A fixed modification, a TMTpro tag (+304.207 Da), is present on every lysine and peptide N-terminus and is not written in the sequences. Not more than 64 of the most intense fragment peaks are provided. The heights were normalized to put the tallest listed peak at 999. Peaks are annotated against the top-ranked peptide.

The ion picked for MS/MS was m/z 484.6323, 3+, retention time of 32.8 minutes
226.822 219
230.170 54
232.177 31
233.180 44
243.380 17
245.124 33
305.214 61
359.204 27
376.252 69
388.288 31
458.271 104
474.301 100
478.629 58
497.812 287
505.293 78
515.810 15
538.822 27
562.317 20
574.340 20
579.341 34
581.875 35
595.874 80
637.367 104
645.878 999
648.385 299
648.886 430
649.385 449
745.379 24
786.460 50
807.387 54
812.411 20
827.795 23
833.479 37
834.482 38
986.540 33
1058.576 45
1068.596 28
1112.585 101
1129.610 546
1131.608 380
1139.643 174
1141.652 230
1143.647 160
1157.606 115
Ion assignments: 245.12 = y(2)-NH3, 305.21 = whole tag, 376.25 = b(1), 458.27 = y(4), 474.30 = y(6)²⁺, 478.63 = precursor-H2O³⁺, 497.81 = b(4)²⁺, 505.29 = b(2), 538.82 = y(7)²⁺, 562.32 = b(3), 595.87 = b(6)²⁺
Proposed sequence: AEGKPVSR
How sure: fairly high
Mods: only the fixed ones
Elemental formula: C51[13C]14H112N14[15N]4O18
Calculated monoisotopic mass: 1450.8753 Da
Precursor error: -0.2 ppm
Share of listed intensity explained: 16%
Cleavages seen: 5 of 7
Order not shown by the fragments: P5-V6, S7-R8

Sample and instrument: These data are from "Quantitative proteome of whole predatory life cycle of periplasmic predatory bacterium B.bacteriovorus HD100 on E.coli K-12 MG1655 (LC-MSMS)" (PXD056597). The sample derives from Bdellovibrio bacteriovorus HD100. Recorded for this sample: strain: HD100 and K-12 MG1655; material: cell pellet; genotype: wild type; medium: Ca/HEPES buffer. Protease: trypsin. Instrument = Orbitrap Fusion Lumos.